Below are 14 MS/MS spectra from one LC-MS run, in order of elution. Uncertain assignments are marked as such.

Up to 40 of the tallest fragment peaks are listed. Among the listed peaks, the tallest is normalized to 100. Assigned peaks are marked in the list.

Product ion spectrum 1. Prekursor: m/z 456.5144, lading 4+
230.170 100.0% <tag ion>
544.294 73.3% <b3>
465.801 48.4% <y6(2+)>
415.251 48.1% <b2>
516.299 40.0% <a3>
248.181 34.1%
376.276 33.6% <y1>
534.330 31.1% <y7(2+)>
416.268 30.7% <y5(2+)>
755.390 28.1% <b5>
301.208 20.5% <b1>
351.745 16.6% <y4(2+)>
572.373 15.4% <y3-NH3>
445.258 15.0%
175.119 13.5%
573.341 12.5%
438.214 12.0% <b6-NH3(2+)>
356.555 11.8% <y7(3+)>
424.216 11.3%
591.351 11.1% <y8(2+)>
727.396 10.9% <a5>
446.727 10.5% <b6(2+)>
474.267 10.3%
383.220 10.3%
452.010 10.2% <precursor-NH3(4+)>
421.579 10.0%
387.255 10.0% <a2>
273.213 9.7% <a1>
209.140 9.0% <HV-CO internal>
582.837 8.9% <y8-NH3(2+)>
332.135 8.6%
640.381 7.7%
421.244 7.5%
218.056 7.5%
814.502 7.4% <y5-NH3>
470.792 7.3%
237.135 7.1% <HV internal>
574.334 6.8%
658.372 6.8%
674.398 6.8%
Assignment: (tmt)-ANEPNHVELGRK(tmt) with an M+1 precursor
Probability: 99%
Next best: none
Molecular formula: C73[13C]8H134N22[15N]2O23
Monoisotopic mass: 1821.0263 Da
Bond coverage: 9 of 11
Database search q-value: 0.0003
Protein's organism: Homo sapiens

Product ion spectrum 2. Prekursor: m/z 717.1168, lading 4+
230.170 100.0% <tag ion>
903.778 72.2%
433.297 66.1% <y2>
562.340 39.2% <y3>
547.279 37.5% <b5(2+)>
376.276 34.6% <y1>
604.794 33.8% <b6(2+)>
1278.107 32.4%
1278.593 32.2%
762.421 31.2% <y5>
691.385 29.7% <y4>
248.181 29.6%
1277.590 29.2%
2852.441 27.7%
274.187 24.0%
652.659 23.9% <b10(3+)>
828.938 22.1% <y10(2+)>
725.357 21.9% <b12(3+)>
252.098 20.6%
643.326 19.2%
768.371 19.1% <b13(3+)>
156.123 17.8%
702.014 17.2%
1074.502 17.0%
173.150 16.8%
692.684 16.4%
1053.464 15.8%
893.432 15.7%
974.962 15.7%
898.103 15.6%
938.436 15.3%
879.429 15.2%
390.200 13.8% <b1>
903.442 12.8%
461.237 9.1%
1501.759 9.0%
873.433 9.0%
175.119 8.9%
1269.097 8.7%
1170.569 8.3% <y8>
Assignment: (tmt)-C(cam)C(cam)K(tmt)ADDK(tmt)ETC(cam)FAEEGK(tmt) with an M+1 precursor
Probability: 99%
Next best: none
Molecular formula: C109[13C]16H202N26[15N]4O39S3
Monoisotopic mass: 2863.4326 Da
Bond coverage: 10 of 15
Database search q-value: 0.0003
Protein's organism: Homo sapiens

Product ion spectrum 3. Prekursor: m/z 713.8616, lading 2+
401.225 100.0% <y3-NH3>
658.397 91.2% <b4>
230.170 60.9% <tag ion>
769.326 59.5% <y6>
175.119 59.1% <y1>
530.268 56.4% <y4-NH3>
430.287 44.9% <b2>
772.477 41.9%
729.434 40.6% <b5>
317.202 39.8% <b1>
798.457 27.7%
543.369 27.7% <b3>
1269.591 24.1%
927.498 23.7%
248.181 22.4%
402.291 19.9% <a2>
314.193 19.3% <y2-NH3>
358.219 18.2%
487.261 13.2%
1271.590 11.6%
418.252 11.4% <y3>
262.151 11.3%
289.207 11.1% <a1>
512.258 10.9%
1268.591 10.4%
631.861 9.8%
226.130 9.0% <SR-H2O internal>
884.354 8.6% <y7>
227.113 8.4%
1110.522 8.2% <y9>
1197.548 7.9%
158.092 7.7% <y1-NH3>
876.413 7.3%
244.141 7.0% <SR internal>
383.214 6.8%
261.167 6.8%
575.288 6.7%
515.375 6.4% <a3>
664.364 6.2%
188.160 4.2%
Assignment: (tmt)-SLLDAC(triox)ESRR
Probability: 90%
Next best: none
Molecular formula: C53[13C]4H100N17[15N]O22S
Monoisotopic mass: 1425.7085 Da
Precursor error: +0.1 ppm
Bond coverage: 7 of 9
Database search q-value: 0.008
Protein's organism: Homo sapiens

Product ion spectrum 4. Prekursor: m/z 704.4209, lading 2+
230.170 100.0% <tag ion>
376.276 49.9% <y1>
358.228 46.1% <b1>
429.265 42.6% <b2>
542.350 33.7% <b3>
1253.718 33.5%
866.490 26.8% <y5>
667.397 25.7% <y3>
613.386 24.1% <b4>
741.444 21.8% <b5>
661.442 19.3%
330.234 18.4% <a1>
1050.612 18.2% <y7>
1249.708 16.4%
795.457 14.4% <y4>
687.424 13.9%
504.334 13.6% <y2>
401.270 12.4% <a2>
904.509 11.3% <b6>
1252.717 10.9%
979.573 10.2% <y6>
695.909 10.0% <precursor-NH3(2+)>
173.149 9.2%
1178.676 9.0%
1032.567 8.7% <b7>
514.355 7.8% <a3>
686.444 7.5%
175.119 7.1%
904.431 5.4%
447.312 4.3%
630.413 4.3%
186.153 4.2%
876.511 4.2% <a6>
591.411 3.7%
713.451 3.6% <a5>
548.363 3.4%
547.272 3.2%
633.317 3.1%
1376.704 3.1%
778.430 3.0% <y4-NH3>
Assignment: (tmt)-QALAQYQK(tmt)
Probability: 99%
Next best: none
Molecular formula: C58[13C]8H108N14[15N]2O17
Monoisotopic mass: 1406.8287 Da
Precursor error: -1.1 ppm
Bond coverage: 7 of 7
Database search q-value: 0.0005

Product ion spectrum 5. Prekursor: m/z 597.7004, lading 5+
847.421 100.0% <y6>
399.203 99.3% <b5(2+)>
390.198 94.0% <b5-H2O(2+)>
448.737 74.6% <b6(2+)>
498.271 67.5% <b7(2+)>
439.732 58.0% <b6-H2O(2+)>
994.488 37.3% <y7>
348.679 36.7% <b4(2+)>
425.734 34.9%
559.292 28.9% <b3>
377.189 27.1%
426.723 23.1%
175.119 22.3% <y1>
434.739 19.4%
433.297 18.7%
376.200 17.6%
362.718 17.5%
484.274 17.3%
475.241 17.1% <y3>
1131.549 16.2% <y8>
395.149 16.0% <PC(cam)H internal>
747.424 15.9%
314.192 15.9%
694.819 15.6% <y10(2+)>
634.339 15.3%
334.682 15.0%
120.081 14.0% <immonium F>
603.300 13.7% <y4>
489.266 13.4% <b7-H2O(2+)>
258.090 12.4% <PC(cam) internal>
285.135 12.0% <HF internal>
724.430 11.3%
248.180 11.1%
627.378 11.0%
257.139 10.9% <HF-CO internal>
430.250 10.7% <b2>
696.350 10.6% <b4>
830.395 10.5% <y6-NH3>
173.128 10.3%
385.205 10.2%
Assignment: (tmt)-AEEHTVVLTVTGEPC(cam)HFPFQYHR with an M+1 precursor
Probability: 99%
Next best: none
Molecular formula: C132[13C]4H200N35[15N]O38S
Monoisotopic mass: 2982.4650 Da
Bond coverage: 13 of 22
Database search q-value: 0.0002
Protein's organism: Homo sapiens

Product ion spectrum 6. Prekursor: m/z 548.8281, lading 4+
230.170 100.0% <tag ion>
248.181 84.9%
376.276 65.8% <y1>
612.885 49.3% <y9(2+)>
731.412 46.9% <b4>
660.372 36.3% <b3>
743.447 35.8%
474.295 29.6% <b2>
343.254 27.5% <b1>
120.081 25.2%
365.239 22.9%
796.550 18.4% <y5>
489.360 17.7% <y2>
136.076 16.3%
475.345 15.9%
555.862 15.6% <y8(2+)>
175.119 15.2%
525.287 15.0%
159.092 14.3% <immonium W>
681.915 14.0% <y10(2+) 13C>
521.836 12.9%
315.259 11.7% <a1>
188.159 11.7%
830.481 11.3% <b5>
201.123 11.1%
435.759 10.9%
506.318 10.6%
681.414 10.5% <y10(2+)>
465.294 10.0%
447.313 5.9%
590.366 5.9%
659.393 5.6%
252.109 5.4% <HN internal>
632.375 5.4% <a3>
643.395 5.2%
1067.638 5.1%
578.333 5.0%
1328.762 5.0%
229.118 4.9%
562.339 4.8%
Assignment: (tmt)-IMWAVHNGTRPPLIK(tmt) with an M+1 precursor
Probability: 99%
Next best: none
Molecular formula: C96[13C]8H169N25[15N]2O22S
Monoisotopic mass: 2190.2865 Da
Bond coverage: 10 of 14
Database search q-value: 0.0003
Protein's organism: Homo sapiens

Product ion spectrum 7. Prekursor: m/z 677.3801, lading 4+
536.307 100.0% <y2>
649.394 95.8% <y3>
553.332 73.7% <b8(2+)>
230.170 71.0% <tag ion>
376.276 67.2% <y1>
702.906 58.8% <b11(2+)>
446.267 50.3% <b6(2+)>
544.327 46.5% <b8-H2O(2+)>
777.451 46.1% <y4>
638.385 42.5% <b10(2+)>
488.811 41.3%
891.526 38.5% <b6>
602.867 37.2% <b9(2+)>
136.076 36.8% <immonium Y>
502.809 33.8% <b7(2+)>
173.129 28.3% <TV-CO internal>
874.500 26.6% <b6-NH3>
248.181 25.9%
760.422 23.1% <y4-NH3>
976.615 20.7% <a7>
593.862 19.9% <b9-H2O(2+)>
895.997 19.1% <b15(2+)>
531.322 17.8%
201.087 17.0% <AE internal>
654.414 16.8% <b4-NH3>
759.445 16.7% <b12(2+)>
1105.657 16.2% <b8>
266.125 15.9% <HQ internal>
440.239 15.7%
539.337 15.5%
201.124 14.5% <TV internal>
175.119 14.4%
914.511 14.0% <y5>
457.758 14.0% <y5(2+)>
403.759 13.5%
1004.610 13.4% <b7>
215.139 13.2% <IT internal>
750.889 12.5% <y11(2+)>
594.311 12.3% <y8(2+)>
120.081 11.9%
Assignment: (tmt)-RLATYGITVAELTGDHQLC(cam)K(tmt) with an M+2 precursor
Probability: 99%
Next best: none
Molecular formula: C113[13C]8H200N30[15N]2O35S
Monoisotopic mass: 2703.4784 Da
Bond coverage: 12 of 19
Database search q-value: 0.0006
Protein's organism: Homo sapiens

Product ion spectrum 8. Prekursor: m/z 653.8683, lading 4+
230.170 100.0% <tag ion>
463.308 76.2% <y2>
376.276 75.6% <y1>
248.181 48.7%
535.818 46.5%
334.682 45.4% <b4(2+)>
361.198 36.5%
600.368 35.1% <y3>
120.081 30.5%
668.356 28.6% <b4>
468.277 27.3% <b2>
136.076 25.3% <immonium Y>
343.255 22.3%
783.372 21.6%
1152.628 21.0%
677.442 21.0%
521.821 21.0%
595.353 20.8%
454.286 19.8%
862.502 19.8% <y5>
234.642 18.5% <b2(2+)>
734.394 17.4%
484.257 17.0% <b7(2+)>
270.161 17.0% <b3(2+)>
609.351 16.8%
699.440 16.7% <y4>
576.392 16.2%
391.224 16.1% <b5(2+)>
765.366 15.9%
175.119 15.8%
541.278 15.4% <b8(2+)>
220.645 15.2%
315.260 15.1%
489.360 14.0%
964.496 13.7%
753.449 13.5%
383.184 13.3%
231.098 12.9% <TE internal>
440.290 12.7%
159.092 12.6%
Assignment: (tmt)-THAELEGNLVTELIYVHSK(tmt) with an M+1 precursor
Probability: 99%
Next best: none
Molecular formula: C112[13C]8H193N27[15N]2O35
Monoisotopic mass: 2610.4423 Da
Bond coverage: 11 of 18
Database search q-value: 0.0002
Protein's organism: Homo sapiens

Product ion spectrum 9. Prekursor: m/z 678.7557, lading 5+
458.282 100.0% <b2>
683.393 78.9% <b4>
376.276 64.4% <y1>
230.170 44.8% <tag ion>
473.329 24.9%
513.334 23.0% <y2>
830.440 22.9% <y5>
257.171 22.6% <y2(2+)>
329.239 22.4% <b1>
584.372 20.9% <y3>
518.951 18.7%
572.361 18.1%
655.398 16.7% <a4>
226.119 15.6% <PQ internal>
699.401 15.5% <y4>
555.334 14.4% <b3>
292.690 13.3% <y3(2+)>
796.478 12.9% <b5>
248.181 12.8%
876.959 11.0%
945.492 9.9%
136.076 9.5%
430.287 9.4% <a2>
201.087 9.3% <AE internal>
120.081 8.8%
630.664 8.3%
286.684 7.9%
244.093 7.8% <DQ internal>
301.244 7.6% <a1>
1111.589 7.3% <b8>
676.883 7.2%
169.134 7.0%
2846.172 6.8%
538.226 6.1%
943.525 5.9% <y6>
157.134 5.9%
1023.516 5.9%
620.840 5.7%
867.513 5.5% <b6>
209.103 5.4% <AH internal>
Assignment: (tmt)-VEPQLAEDQPVHGDLDLVM(ox)NLMDAHK(tmt) with an M+1 precursor
Probability: 75%
Next best: (tmt)-VEPQLAEDQP(ox)VHGDLDLVMNLMDAHK(tmt) with an M+1 precursor (10%)
Protein's organism: Homo sapiens

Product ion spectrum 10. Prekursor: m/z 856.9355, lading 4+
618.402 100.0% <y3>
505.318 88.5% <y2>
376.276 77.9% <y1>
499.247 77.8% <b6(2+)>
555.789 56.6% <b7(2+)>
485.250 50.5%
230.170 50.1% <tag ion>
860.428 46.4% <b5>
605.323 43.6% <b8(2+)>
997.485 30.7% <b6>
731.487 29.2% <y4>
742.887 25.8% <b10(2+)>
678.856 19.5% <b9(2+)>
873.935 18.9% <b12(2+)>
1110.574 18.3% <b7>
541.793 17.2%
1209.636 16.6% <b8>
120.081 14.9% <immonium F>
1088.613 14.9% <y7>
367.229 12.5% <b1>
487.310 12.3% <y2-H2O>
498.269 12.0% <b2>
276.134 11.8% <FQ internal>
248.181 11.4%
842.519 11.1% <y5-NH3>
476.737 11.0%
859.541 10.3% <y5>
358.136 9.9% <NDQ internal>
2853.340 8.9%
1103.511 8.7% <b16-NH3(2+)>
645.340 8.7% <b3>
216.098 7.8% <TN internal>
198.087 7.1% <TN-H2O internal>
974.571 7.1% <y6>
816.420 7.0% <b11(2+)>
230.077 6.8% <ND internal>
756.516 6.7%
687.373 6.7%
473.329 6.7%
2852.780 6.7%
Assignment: (tmt)-HMFTNHIVFQFDC(cam)TNTLNDQLLEK(tmt) with an M+1 precursor
Probability: 90%
Next best: (tmt)-HMFTNHIVFQFDC(cam)TN(deam)TLNDQLLEK(tmt) (5%)
Molecular formula: C147[13C]8H237N37[15N]2O44S2
Monoisotopic mass: 3422.7157 Da
Bond coverage: 18 of 23
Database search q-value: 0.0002
Protein's organism: Homo sapiens

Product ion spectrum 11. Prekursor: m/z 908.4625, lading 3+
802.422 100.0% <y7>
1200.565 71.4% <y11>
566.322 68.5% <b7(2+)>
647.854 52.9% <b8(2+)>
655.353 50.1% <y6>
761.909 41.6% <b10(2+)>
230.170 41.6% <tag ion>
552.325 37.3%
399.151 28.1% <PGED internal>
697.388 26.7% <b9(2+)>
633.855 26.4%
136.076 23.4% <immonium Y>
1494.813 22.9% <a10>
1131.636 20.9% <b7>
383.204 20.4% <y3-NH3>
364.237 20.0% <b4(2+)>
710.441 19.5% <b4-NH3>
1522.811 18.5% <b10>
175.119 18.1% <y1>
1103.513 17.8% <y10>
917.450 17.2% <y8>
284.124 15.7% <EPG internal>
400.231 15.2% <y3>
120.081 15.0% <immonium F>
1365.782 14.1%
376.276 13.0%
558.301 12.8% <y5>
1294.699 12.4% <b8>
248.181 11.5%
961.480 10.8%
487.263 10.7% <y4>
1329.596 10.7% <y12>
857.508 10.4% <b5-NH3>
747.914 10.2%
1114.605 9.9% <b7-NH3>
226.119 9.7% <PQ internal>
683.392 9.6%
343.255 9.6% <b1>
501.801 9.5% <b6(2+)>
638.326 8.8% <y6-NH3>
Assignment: (tmt)-LIRDFQEYVEPGEDFPASPQR with an M+1 precursor
Probability: 99%
Next best: none
Molecular formula: C120[13C]4H185N30[15N]O38
Monoisotopic mass: 2721.3601 Da
Bond coverage: 15 of 20
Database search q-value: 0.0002
Protein's organism: Homo sapiens

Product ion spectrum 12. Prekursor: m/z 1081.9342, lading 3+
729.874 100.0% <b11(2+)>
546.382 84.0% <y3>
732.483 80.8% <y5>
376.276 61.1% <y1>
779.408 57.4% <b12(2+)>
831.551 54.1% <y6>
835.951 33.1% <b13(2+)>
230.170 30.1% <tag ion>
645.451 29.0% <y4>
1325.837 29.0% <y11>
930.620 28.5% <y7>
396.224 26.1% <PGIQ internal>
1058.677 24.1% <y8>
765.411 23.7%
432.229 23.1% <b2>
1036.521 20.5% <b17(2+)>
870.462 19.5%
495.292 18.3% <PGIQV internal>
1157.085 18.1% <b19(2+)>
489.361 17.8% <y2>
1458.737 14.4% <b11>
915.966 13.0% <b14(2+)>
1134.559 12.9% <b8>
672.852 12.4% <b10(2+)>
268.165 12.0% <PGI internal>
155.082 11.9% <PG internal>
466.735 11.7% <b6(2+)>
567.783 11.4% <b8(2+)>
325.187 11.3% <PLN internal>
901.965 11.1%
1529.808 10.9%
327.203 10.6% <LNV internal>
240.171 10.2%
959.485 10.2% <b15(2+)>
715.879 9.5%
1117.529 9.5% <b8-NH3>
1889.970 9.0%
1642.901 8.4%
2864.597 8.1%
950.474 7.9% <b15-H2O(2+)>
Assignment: (tmt)-SDTQRDTTPLNVLC(cam)SPGIQVVSVGIK(tmt) with an M+1 precursor
Probability: 99%
Next best: none
Molecular formula: C134[13C]8H242N36[15N]2O45S
Monoisotopic mass: 3241.7746 Da
Bond coverage: 18 of 25
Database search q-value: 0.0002
Protein's organism: Homo sapiens

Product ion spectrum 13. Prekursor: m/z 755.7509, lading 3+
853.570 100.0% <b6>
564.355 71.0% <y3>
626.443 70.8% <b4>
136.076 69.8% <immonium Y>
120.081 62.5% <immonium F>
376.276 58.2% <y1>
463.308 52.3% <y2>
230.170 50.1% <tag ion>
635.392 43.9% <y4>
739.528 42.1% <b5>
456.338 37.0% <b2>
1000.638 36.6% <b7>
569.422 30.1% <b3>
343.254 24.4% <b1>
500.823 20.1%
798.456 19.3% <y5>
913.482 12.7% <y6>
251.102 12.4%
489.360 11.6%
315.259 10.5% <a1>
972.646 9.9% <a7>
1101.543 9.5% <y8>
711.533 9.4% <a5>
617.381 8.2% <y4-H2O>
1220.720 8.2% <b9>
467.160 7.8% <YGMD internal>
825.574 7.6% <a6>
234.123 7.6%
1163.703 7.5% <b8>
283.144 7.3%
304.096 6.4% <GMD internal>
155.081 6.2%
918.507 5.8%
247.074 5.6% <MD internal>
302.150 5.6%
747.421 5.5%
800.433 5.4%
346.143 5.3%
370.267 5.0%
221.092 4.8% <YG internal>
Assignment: (tmt)-ILLGLNFYGMDYATSK(tmt) with an M+1 precursor
Probability: 99%
Next best: none
Molecular formula: C100[13C]8H168N20[15N]2O28S
Monoisotopic mass: 2263.2328 Da
Bond coverage: 15 of 15
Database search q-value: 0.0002
Protein's organism: Homo sapiens

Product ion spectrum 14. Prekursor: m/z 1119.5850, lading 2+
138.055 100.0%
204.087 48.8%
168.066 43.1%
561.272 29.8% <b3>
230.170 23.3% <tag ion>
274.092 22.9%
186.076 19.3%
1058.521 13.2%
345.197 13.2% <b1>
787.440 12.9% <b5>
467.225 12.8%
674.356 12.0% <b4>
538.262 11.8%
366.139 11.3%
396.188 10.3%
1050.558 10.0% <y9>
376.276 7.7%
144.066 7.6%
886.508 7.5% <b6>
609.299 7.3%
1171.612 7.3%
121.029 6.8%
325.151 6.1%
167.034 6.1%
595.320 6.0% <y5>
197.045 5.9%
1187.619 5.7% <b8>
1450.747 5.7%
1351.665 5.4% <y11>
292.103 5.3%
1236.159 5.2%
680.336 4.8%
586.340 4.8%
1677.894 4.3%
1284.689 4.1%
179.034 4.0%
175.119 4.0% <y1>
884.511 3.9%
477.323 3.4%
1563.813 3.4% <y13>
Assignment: (tmt)-DTDIIVWDVINESGLYR with an M+1 precursor
Probability: 99%
Next best: none
Molecular formula: C98[13C]4H158N23[15N]O32
Monoisotopic mass: 2236.1579 Da
Bond coverage: 8 of 16
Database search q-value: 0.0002
Protein's organism: Homo sapiens

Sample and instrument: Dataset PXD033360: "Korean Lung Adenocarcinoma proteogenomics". The sample under study is from Homo sapiens. Recorded for this sample: material: lung tissue; clinical group: never-smoker lung adenocarcinoma without EGFR or ALK alteration; extract: tryptic peptides, high-pH reversed-phase fraction, global proteome; fraction: 10. Digested with trypsin. MS instrument: Q Exactive | fragmentation: HCD.